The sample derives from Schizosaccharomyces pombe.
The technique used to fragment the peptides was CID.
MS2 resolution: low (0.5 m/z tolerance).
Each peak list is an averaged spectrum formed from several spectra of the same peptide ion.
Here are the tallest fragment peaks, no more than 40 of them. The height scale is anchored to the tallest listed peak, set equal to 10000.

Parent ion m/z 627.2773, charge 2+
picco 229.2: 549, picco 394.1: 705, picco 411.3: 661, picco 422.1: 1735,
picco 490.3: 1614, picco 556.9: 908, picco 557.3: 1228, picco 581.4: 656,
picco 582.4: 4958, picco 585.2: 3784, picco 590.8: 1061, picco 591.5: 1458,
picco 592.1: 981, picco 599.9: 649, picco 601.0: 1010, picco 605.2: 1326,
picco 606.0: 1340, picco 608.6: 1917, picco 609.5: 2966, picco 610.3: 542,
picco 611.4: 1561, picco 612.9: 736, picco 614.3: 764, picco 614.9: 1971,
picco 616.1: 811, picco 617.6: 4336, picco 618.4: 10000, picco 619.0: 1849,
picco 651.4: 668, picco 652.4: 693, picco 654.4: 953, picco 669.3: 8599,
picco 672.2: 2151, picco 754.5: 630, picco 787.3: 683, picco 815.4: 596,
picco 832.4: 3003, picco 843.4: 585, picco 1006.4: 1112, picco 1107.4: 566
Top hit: Q(pyro)YFYSGNYTK (confident)
Intensity explained: 57% | Cleavages seen: 7 of 9 | Protein match: Probable coatomer subunit epsilon (sec28, O74767) | Protein's organism: Schizosaccharomyces pombe | Stretches of unproven order: Q1-Y2, G6-N7
Matched peaks:
- y3, 411.3
- b3, 422.1
- y8++, 490.3
- a4, 557.3
- y5, 582.4
- b4, 585.2
- precursor-H2O++, 618.4
- y6-H2O, 651.4
- y6-NH3, 652.4
- y6, 669.3
- b5, 672.2
- y7, 832.4
- b7, 843.4
- b8, 1006.4
- b9, 1107.4